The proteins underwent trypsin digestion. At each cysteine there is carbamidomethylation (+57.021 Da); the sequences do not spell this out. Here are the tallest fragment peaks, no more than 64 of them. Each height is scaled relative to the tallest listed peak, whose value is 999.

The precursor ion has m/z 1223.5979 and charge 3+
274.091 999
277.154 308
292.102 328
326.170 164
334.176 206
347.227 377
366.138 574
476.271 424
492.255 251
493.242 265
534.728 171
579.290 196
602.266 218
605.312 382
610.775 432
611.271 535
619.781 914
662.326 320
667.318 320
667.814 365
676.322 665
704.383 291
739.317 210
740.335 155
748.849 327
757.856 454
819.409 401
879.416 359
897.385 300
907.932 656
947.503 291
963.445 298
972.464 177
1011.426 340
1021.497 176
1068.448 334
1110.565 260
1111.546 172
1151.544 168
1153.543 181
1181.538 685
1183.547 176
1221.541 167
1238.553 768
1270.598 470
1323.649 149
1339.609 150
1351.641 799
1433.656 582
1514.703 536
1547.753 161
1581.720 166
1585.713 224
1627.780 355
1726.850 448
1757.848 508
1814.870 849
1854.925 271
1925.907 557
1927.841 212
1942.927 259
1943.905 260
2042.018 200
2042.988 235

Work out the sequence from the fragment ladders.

Charge 3+ and m/z 1223.5979 put the neutral mass of the precursor at 3667.772 Da.

y series | from C-terminus | start H2O + H+ (19.018):
y? 347.227: +328.209 = residues not identified by this step
y? 476.271: +129.044 = E
y? 605.312: +129.041 = E
y? 704.383: +99.071 = V
y? 819.409: +115.026 = D
y? 947.503: +128.094 = K
y? 1110.565: +163.062 = Y
y? 1270.598: +160.033 = C(+57.02)
y? 1433.656: +163.058 = Y
y? 1757.848: +324.192 = residues not identified by this step
y? 1814.870: +57.022 = G
y? 1942.927: +128.057 = Q
Step from the final y ion to the whole peptide (MH+): 1725.85 = residues not identified by this step

b ions, from the N-terminus, starting at a proton (1.007):
b? 492.255: +491.248 = residues not identified by this step
b? 579.290: +87.035 = S
b? 739.317: +160.027 = C(+57.02)
b? 897.385: +158.068 = a gap (could be A + S, or G + T, in either order)
b? 1011.426: +114.041 = N
b? 1068.448: +57.022 = G
b? 1181.538: +113.090 = L/I
b? 1238.553: +57.015 = G
b? 1351.641: +113.088 = L/I
b? 1514.703: +163.062 = Y
b? 1627.780: +113.077 = L/I
b? 1726.850: +99.070 = V
b? 1854.925: +128.075 = Q

From these steps alone: <491.248>SC<158.068>NGLGLYLVQG<324.192>YCYKDVEE<328.209>. Read L as L or I.

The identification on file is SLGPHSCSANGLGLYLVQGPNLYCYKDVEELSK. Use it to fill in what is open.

491.248: SLGPH, 491.249 by calculation
158.068: SA, 158.069 by calculation
324.192: PNL, 324.180 by calculation
328.209: LSK, 328.211 by calculation
Calculated mass 3667.765 Da; observed 3667.772 Da.

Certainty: 0.99
Marked peaks: 619.78 b13(2+), 1814.87 y15, 1351.64 b14, 1238.55 b13, 1181.54 b12, 676.32 b14(2+), 907.93 y15(2+), 1433.66 y11, 1925.91 y16-NH3, 1514.70 b15, 611.27 b13-NH3(2+), 1757.85 y14, 1270.60 y10, 757.86 b15(2+), 1726.85 b17, 610.78 b13-H2O(2+), 476.27 y4, 819.41 y7, 605.31 y5, 347.23 y3, 667.81 b14-NH3(2+), 879.42 y14(2+), 1627.78 b16, 1011.43 b10, 1068.45 b11, 748.85 b15-H2O(2+), 667.32 b14-H2O(2+), 277.15 int(LY), 897.39 b9, 963.45 y16-NH3(2+), 947.50 y8, 704.38 y6, 1854.93 b18, 1110.57 y9, 1942.93 y16, 492.26 b5, 739.32 b7, 334.18 int(GLY), 579.29 b6, 1153.54 a12, 1021.50 y17(2+), 534.73 b11(2+), 1221.54 b13-NH3, 1323.65 a14